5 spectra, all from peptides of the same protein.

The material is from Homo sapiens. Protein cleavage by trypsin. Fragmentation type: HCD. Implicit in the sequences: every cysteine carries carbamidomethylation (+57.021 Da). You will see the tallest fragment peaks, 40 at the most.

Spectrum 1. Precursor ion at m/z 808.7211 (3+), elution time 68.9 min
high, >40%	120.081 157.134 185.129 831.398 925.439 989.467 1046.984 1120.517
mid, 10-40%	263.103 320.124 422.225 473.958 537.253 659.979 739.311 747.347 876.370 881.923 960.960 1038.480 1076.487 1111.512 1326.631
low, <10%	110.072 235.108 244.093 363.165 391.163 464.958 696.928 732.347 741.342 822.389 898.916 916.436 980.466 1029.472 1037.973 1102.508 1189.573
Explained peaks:
  422.225 y4
  537.253 y5
  739.311 y7
  876.370 y8
  1076.487 y10
  1189.573 y11
  1326.631 y12
  732.347 y13 2+
  831.398 y15 2+
  881.923 y16 2+
  925.439 y17 2+
  960.960 y18 2+
  1046.984 y20 2+
  1120.517 y21 2+
  747.347 y21 3+
  185.129 b2
  822.389 y15-H2O 2+
  916.436 y17-H2O 2+
  980.466 y19-H2O 2+
  1037.973 y20-H2O 2+
  1111.512 y21-H2O 2+
  157.134 a2
  235.108 internal FD-CO
  244.093 internal DGA
  263.103 internal FD
  320.124 internal FDG
  391.163 internal FDGA
  110.072 imm. H
  120.081 imm. F
  1038.480 y20-H2O 2+ iso1
Best hit: AIFDGASTPTHHLSLHSDDSSTK (99%)

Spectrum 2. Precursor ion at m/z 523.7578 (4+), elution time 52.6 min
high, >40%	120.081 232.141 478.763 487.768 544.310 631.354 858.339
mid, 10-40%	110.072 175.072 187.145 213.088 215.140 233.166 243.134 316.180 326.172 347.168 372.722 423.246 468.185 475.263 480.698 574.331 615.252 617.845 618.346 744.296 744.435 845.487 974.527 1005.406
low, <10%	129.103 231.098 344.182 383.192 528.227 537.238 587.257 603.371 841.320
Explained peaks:
  232.141 y2
  347.168 y3
  475.263 y4
  574.331 y5
  631.354 y6
  316.180 y6 2+
  744.435 y7
  372.722 y7 2+
  845.487 y8
  423.246 y8 2+
  974.527 y9
  487.768 y9 2+
  544.310 y10 2+
  617.845 y11 2+
  468.185 b4
  615.252 b5
  744.296 b6
  858.339 b7
  1005.406 b8
  478.763 y9-H2O 2+
  841.320 b7-NH3
  175.072 a2
  587.257 a5
  187.145 internal TI-CO
  213.088 internal ET-H2O
  215.140 internal TI
  231.098 internal ET
  243.134 internal LE
  326.172 internal LET-H2O
  344.182 internal LET
  110.072 imm. H
  120.081 imm. F
  618.346 y11 2+ iso1
Best hit: DSQHFENFLETIGVKDGR (99%)

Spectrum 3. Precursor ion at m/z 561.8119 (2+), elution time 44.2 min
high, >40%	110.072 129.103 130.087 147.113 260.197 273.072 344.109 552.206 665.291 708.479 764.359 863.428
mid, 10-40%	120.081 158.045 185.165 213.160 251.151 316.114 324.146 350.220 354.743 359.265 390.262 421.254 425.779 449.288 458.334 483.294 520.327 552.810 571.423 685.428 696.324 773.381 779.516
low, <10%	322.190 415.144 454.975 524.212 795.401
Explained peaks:
  147.113 y1
  260.197 y2
  359.265 y3
  458.334 y4
  571.423 y5
  708.479 y6
  354.743 y6 2+
  779.516 y7
  390.262 y7 2+
  425.779 y8 2+
  483.294 y9 2+
  158.045 b1
  273.072 b2
  344.109 b3
  415.144 b4
  552.206 b5
  665.291 b6
  764.359 b7
  863.428 b8
  129.103 y1-H2O
  130.087 y1-NH3
  324.146 b6-H2O 2+
  316.114 a3
  524.212 a5
  552.810 prec-H2O 2+
  185.165 internal LV-CO
  213.160 internal LV
  251.151 internal HL
  322.190 internal AHL
  350.220 internal HLV
  421.254 internal AHLV
  449.288 internal HLVV
  110.072 imm. H
Best hit: (ac)-DDAAHLVVLK (99%)

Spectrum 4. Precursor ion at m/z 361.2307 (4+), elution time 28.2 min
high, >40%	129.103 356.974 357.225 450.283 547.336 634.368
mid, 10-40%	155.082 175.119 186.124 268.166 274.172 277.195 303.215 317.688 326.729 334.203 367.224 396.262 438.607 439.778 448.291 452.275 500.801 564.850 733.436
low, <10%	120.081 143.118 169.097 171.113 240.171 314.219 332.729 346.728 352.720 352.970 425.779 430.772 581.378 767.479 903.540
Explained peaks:
  175.119 y1
  303.215 y2
  450.283 y3
  547.336 y4
  274.172 y4 2+
  634.368 y5
  317.688 y5 2+
  733.436 y6
  367.224 y6 2+
  903.540 y8
  452.275 y8 2+
  500.801 y9 2+
  334.203 y9 3+
  564.850 y10 2+
  438.607 y12 3+
  186.124 b2
  314.219 b3
  448.291 b9 2+
  169.097 b2-NH3
  346.728 b7-NH3 2+
  396.262 b8-NH3 2+
  439.778 b9-NH3 2+
  356.974 prec-NH3 4+
  143.118 internal GI-CO
  155.082 internal PG
  171.113 internal GI
  268.166 internal PGI
  120.081 imm. F
  357.225 prec-NH3 4+ iso1
Best hit: KGKKPGIVSPFKR (99%)

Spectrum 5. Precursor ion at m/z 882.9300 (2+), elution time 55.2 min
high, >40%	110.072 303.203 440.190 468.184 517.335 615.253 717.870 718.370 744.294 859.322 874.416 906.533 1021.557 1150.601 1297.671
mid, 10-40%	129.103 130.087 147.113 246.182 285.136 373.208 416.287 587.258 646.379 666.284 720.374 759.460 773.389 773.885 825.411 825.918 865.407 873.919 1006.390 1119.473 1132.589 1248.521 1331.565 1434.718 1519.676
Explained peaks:
  147.113 y1
  246.182 y2
  303.203 y3
  416.287 y4
  517.335 y5
  646.379 y6
  759.460 y7
  906.533 y8
  1021.557 y9
  1150.601 y10
  1297.671 y11
  1434.718 y12
  717.870 y12 2+
  825.411 y14 2+
  468.184 b4
  615.253 b5
  744.294 b6
  859.322 b7
  1006.390 b8
  1119.473 b9
  1248.521 b10
  1519.676 b13
  129.103 y1-H2O
  130.087 y1-NH3
  1132.589 y10-H2O
  773.389 y13-NH3 2+
  1331.565 b11-H2O
  666.284 b11-H2O 2+
  440.190 a4
  587.258 a5
  873.919 prec-H2O 2+
  874.416 prec-NH3 2+
  285.136 internal HF
  110.072 imm. H
  718.370 y12 2+ iso1
  773.885 y13-NH3 2+ iso1
  825.918 y14 2+ iso1
Best hit: DSQHFEN(deam)FLETIGVK (99%)

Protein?
Cerebral cavernous malformations 2 protein (CCM2, Q9BSQ5).

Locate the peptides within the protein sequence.
KGKKPGIVSPFKR (7-19), DDAAHLVVLK (147-156), AIFDGASTPTHHLSLHSDDSSTK (232-254), DSQHFENFLETIGVK (361-375), DSQHFENFLETIGVKDGR (361-378).

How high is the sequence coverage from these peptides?
The peptides cover 64 of the 444 residues, i.e. 14%.